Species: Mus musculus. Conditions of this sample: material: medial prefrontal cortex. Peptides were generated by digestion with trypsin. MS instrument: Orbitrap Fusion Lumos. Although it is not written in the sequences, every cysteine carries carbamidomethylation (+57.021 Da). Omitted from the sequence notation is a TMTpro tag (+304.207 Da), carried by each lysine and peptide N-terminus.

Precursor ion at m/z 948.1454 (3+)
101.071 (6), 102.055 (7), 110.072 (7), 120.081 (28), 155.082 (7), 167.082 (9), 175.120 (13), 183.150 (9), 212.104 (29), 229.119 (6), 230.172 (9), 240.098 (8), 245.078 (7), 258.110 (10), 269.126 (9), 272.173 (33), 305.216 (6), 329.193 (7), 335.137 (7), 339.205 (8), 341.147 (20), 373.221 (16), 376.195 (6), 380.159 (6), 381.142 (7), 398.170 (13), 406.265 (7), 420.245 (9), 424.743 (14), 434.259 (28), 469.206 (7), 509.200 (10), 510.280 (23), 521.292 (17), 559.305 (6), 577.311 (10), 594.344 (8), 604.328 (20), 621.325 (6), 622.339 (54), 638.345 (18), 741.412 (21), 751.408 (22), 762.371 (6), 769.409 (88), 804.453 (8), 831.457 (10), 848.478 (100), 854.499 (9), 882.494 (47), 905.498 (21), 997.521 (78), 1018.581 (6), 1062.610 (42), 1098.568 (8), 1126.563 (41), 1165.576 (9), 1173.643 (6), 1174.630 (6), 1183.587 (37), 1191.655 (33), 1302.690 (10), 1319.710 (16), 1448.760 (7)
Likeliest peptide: ESTFLDEGPNEQEITPLQHTPR, high
Chemical formula: C117[13C]7H193N31[15N]2O43; Precursor mass error: +1.3 ppm; Explained intensity: 87%; Cleavages seen: 18 of 21; Protein match: Microtubule-associated protein 1A (Map1a, Q9QYR6); Organism: Mus musculus; Observed mass: 2841.414 Da; Stretches of unproven order: P9-N10, I14-T15, P16-L17
Peak identities:
101.071 6 imm(Q)
102.055 7 imm(E)
110.072 7 imm(H)
120.081 28 imm(F)
155.082 7 internal GP
167.082 9 none
175.120 13 y1
183.150 9 none
212.104 29 internal PN
229.119 6 internal LD
230.172 9 none
240.098 8 internal EQ-H2O
245.078 7 internal DE
258.110 10 internal EQ
269.126 9 internal GPN
272.173 33 y2
305.216 6 whole tag
329.193 7 none
335.137 7 none
339.205 8 internal PLQ
341.147 20 internal PNE
373.221 16 y3
376.195 6 none
380.159 6 none
381.142 7 none
398.170 13 internal EGPN
406.265 7 a1
420.245 9 none
424.743 14 y7^2
434.259 28 b1
469.206 7 internal PNEQ
509.200 10 none
510.280 23 y4
521.292 17 b2
559.305 6 none
577.311 10 internal PLQHT
594.344 8 a3
604.328 20 b3-H2O
621.325 6 none
622.339 54 b3
638.345 18 y5
741.412 21 a4
751.408 22 none
762.371 6 none
769.409 88 b4
804.453 8 none
831.457 10 y7-NH3
848.478 100 y7
854.499 9 a5
882.494 47 b5
905.498 21 none
997.521 78 b6
1018.581 6 none
1062.610 42 y9
1098.568 8 a7
1126.563 41 b7
1165.576 9 b8-H2O
1173.643 6 y10-H2O
1174.630 6 y10-NH3
1183.587 37 b8
1191.655 33 y10
1302.690 10 y11-NH3
1319.710 16 y11
1448.760 7 y12